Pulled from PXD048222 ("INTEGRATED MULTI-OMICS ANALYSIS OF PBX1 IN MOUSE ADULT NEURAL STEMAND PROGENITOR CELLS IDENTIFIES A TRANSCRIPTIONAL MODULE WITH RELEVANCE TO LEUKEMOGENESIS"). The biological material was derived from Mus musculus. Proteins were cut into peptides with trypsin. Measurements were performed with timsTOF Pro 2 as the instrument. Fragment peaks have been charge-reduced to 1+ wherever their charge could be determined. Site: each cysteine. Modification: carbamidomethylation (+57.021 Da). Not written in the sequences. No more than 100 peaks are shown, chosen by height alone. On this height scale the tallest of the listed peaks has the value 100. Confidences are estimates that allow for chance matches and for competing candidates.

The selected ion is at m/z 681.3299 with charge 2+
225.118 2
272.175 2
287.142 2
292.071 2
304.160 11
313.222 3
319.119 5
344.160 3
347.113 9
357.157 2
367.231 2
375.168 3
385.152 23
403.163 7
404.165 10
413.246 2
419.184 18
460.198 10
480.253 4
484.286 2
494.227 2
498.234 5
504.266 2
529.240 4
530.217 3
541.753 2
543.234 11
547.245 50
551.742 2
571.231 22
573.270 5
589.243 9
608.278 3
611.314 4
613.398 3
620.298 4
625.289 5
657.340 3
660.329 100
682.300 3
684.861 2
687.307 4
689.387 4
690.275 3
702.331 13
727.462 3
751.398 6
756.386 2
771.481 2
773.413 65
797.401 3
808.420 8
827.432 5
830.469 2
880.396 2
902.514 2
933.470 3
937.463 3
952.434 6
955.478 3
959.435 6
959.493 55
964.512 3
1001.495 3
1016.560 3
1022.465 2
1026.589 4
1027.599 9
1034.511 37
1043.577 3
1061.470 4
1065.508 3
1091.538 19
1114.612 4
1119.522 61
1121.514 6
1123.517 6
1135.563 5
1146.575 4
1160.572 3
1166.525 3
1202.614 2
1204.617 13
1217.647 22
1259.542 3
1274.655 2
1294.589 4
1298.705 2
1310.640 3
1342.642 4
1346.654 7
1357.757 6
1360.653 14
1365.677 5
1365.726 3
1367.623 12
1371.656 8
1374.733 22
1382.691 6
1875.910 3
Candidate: ELCWLLQDER
Assignment confidence: near certain
Modifications: only the fixed ones | Calculated mass: 1360.6445 Da | Error: +0.5 ppm | Matched intensity: 52% | Cleavages seen: 7 of 9 | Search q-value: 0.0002 | From protein: Microtubule cross-linking factor 2 (Mtcl2, E1U8D0) | Taxon: Mus musculus
Peak annotations:
y2+: 304.16
a3+: 375.17
b3-H2O+: 385.15
b3+: 403.16
y3+: 419.18
internal LCW: 460.20
y7++: 480.25
y4-H2O+: 529.24
y4-NH3+: 530.22
y4+: 547.25
b4-H2O+: 571.23
b4+: 589.24
y5+: 660.33
b5+: 702.33
y6-NH3+: 756.39
y6+: 773.41
b6-H2O+: 797.40
y7+: 959.49
y8+: 1119.52